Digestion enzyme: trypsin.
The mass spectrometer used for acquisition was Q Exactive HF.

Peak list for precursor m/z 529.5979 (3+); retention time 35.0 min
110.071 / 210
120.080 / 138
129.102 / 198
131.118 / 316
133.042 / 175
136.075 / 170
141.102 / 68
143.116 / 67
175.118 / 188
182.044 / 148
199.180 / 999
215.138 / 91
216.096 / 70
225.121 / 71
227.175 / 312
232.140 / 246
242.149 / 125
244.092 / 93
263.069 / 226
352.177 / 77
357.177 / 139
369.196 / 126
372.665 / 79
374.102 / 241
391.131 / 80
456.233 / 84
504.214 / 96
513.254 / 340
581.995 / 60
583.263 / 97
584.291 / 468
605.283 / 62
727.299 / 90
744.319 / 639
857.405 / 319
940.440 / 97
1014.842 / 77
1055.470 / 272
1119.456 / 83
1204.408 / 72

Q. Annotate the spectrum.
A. {"175.118": "y1", "232.140": "y2", "369.196": "y3", "456.233": "y4", "513.254": "y5", "584.291": "y6", "744.319": "y7", "372.665": "y7(2+)", "857.405": "y8", "1119.456": "y10", "227.175": "b2", "352.177": "y3-17", "727.299": "y7-17", "940.440": "y9-64", "1055.470": "y10-64", "199.180": "a2", "216.096": "int AGS", "242.149": "int LQ", "244.092": "int QD", "263.069": "int DM[+15.9949]", "357.177": "int LQD", "391.131": "int QDM[+15.9949]", "504.214": "int LQDM[+15.9949]", "110.071": "imm. H", "133.042": "imm. C(cam)"}

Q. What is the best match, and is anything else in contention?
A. LILQDM[+15.9949]LC[+57.0215]AGSHGR, probability 0.99

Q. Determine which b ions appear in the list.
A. b2.

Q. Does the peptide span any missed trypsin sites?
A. No missed sites.

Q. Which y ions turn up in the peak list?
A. y1, y2, y3, y4, y5, y6, y7, y8 and y10.